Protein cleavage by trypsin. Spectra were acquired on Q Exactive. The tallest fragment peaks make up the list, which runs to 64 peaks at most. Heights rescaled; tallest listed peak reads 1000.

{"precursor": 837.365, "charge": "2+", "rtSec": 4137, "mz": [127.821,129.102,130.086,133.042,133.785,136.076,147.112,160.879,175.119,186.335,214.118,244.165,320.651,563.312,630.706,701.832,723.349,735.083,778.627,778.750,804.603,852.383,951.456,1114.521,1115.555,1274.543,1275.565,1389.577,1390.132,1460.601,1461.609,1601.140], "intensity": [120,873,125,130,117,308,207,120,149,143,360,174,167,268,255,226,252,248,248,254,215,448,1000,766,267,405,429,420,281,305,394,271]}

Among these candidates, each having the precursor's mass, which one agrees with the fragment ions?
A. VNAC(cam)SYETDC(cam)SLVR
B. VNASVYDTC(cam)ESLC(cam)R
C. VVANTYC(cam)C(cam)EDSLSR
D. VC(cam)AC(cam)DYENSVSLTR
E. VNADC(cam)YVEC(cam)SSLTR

E

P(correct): 99%
Peak labels:
ion	m/z
y1	175.12
y5	563.31
y6	723.35
y7	852.38
y8	951.46
y9	1114.52
y10	1274.54
y11	1389.58
y12	1460.60
b2	214.12
imm(C(cam))	133.04
imm(Y)	136.08
y12 isotope	1461.61